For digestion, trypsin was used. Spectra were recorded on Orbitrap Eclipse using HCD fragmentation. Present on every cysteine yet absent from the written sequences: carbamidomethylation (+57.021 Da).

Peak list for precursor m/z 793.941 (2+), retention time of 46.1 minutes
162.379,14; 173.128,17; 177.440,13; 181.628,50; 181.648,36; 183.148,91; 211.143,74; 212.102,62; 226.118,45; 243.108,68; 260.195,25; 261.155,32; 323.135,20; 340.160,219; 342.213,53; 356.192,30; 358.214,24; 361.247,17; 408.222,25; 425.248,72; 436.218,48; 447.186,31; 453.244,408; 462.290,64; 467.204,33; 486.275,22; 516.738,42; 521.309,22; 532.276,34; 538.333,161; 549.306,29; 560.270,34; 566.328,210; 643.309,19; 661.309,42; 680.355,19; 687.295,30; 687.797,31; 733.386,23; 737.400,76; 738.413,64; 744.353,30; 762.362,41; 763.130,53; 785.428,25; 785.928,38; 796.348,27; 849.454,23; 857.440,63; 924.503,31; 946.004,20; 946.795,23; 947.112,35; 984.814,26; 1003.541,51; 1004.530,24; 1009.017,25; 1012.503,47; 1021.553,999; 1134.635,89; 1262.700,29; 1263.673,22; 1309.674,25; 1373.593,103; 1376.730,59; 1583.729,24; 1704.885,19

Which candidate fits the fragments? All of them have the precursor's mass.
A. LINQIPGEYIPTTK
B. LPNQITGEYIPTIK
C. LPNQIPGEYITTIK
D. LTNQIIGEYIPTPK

The answer is LPNQIPGEYITTIK, option C.

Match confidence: high
Peak labels: 183.148 -> a2, 211.143 -> b2, 212.102 -> PN internal, 243.108 -> NQ internal, 260.195 -> y2, 340.160 -> PNQ internal, 356.192 -> NQI internal, 361.247 -> y3, 425.248 -> a4, 436.218 -> b4-NH3, 447.186 -> PGEY internal, 453.244 -> b4, 462.290 -> y4, 538.333 -> a5, 549.306 -> b5-NH3, 560.270 -> PGEYI internal, 566.328 -> b5, 680.355 -> y12-NH3^2+, 737.400 -> y13^2+, 785.428 -> p-NH3^2+, 785.928 -> p-NH3^2+ iso1, 849.454 -> b8, 924.503 -> y8, 1003.541 -> y9-H2O, 1004.530 -> y9-NH3, 1012.503 -> b9, 1021.553 -> y9, 1134.635 -> y10, 1262.700 -> y11, 1309.674 -> b12-H2O, 1376.730 -> y12